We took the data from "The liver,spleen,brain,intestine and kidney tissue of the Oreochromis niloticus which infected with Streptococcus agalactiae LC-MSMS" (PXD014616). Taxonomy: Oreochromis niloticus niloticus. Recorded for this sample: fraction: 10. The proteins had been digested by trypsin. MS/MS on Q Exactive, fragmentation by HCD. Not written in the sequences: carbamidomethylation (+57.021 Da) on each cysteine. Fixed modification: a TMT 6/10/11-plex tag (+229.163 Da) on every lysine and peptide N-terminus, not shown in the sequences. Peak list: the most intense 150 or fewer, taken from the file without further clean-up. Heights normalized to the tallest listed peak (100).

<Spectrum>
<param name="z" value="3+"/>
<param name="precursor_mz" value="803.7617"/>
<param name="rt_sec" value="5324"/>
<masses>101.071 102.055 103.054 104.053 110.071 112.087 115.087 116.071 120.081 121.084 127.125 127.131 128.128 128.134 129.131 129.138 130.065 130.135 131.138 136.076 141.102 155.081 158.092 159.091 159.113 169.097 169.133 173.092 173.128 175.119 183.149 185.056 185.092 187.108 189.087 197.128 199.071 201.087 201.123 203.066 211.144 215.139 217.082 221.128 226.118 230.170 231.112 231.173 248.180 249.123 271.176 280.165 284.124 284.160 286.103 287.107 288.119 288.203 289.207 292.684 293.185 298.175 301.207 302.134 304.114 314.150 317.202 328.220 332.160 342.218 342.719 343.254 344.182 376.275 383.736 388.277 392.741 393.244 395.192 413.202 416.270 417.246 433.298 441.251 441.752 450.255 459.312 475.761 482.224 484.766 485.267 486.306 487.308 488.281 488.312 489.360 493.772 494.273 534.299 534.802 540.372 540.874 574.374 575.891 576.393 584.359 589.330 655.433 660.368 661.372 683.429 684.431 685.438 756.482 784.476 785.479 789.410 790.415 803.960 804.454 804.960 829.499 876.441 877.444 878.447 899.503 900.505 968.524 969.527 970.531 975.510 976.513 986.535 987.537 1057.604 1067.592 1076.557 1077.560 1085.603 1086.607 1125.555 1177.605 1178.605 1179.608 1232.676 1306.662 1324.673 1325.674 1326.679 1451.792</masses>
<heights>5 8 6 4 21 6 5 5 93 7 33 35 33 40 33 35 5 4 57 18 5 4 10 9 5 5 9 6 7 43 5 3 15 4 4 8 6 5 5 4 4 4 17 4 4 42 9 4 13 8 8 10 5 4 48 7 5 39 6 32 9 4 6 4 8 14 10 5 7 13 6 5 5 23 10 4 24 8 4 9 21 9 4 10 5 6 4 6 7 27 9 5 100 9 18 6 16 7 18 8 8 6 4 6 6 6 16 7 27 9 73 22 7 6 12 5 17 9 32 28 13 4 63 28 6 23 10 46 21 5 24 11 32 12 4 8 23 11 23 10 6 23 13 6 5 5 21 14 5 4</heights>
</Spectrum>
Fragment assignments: 102.055 (imm(E)), 112.087 (imm(R-NH3)), 120.081 (imm(F)), 121.084 (imm(F) isotope), 127.125 (reporter), 127.131 (reporter), 128.128 (reporter), 128.134 (reporter), 129.131 (reporter), 129.138 (reporter), 130.135 (reporter), 131.138 (reporter), 141.102 (internal-AP-CO), 155.081 (internal-AT-H2O), 158.092 (y1-NH3), 159.113 (internal-SV-CO), 169.097 (internal-AP), 169.133 (internal-PV-CO), 173.092 (internal-AT), 173.128 (internal-VT-CO), 175.119 (y1), 185.056 (internal-DS-H2O), 187.108 (internal-SV), 189.087 (internal-TD-CO), 197.128 (internal-PV), 199.071 (internal-TD-H2O), 201.087 (internal-EA), 201.123 (internal-VT), 203.066 (internal-DS), 217.082 (internal-TD), 221.128 (internal-FT-CO), 230.170 (tag ion), 231.112 (internal-FT-H2O), 231.173 (tag ion isotope), 249.123 (internal-FT), 271.176 (y2-NH3), 280.165 (internal-PVT-H2O), 284.124 (internal-DSV-H2O), 286.103 (internal-TDS-H2O), 287.107 (internal-TDS-H2O isotope), 288.119 (internal-SEA), 288.203 (y2), 289.207 (y2 isotope), 298.175 (internal-PVT), 302.134 (internal-DSV), 304.114 (internal-TDS), 317.202 (b1), 388.277 (a2), 413.202 (internal-PVTD), 416.270 (b2), 417.246 (y3), 459.312 (a3), 487.308 (b3), 488.281 (y4), 488.312 (b3 isotope), 584.359 (b4), 589.330 (y5), 655.433 (a5), 660.368 (y6), 661.372 (y6 isotope), 683.429 (b5), 684.431 (b5 isotope), 685.438 (b5 2nd isotope), 756.482 (a6), 784.476 (b6), 785.479 (b6 isotope), 789.410 (y7), 790.415 (y7 isotope), 876.441 (y8), 877.444 (y8 isotope), 878.447 (y8 2nd isotope), 899.503 (b7), 900.505 (b7 isotope), 968.524 (b8-H2O), 969.527 (b8-H2O isotope), 970.531 (b8-H2O 2nd isotope), 975.510 (y9), 976.513 (y9 isotope), 986.535 (b8), 987.537 (b8 isotope), 1057.604 (a9), 1067.592 (b9-H2O), 1076.557 (y10), 1077.560 (y10 isotope), 1085.603 (b9), 1086.607 (b9 isotope), 1177.605 (y11), 1178.605 (y11 isotope), 1179.608 (y11 2nd isotope), 1232.676 (b10), 1306.662 (y12-H2O), 1324.673 (y12), 1325.674 (y12 isotope), 1326.679 (y12 2nd isotope)
Peptide call: SVAPVTDSVFTTVSEATAELR (confidence 99%)
Mods: only the fixed ones | Elemental formula: C102[13C]4H174N25[15N]O37 | Theoretical neutral mass: 2408.2638 Da | Precursor mass error: -0.2 ppm | Share of listed intensity explained: 74% | Backbone bonds with an ion: 20 of 20 | Observed mass: 2408.263 Da | Stretches of unproven order: none